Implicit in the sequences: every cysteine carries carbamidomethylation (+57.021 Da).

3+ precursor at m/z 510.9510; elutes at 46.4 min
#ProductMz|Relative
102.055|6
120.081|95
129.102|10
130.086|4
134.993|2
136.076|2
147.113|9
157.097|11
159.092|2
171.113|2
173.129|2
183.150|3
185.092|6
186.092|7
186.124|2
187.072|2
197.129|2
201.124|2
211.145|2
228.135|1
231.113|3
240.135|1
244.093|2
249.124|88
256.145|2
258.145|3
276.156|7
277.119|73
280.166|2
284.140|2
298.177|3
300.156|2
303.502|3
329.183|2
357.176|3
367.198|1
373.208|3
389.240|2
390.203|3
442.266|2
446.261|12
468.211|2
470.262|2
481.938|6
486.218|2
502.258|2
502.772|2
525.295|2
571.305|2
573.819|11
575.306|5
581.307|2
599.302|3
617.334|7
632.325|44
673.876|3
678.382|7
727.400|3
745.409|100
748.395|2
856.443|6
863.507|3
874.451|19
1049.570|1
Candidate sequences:
  SPLSPWGKPTLGYK: 90%
Chemical formula: C73H111N17O19; Calculated mass: 1529.8242 Da; Mass error: +4.5 ppm; Backbone bonds with an ion: 9 of 13; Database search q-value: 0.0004; From protein: Large ribosomal subunit protein uL2 (rplB, A0ABT6T984); Position in protein: 245-258; Neutral mass: 1529.831 Da
What each peak is: 129.102 -> y1-H2O, 130.086 -> y1-NH3, 136.076 -> immonium Y, 147.113 -> y1, 157.097 -> a2, 159.092 -> immonium W, 185.092 -> b2, 280.166 -> b3-H2O, 298.177 -> b3, 367.198 -> y3, 481.938 -> y13(3+), 525.295 -> y9(2+), 573.819 -> y10(2+), 617.334 -> y11(2+), 673.876 -> y12(2+), 678.382 -> y6, 863.507 -> y8, 1049.570 -> y9
Probable co-eluting peptide: FELGEGLEK, charge 2, m/z 511.27; its peaks: 276.156 -> y2, 277.119 -> b2, 389.240 -> y3, 390.203 -> b3, 446.261 -> y4, 575.306 -> y5, 632.325 -> y6, 745.409 -> y7, 874.451 -> y8

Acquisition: The sample was taken from Cohnella sp. Conditions of this sample: strain: 56 VKM B-36720; genome: JAZDQE000000000; material: culture supernatant (secretome); extract: in-gel tryptic digest. Digestion of the proteins employed trypsin. The mass spectrometer used was Q Exactive HF, with HCD as the fragmentation method.